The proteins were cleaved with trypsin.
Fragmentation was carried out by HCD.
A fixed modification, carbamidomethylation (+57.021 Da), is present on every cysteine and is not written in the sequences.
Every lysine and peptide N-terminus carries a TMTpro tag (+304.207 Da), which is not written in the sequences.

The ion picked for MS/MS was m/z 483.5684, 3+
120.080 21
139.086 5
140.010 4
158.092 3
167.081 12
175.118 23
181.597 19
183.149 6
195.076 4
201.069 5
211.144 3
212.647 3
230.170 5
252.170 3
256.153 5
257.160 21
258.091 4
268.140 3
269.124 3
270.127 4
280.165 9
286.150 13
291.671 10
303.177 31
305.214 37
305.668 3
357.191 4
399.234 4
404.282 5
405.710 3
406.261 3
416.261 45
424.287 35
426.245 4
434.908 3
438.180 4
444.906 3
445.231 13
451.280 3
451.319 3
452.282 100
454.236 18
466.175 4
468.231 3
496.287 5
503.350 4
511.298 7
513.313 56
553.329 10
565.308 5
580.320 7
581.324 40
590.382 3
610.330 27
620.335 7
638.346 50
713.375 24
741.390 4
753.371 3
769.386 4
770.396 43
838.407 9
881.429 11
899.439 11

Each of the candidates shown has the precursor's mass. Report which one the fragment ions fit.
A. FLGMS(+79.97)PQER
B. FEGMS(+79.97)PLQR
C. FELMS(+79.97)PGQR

The peptide is FEGMS(+79.97)PLQR (B). Totals of matched b and y ions: 2 for A, 9 for B and 4 for C.

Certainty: 99%
Fragment ions:
* 452.282 = b1+
* 513.313 = y4+
* 638.346 = b3+
* 416.261 = y3+
* 770.396 = y7-H3PO4+
* 581.324 = b2+
* 305.214 = cleaved tag
* 424.287 = a1+
* 303.177 = y2+
* 713.375 = y6-H3PO4+
* 175.118 = y1+
* 257.160 = y4++
* 120.080 = imm(F)
* 286.150 = y2-NH3+
* 899.439 = y8-H3PO4+
* 553.329 = a2+
* 291.671 = y5-H3PO4++
* 838.407 = b5-H3PO4+
* 620.335 = b3-H2O+
* 183.149 = int. PL-CO
* 496.287 = y4-NH3+
* 357.191 = y6-H3PO4++
* 741.390 = a4+
* 399.234 = y3-NH3+
* 769.386 = b4+
* 158.092 = y1-NH3+
* 211.144 = int. PL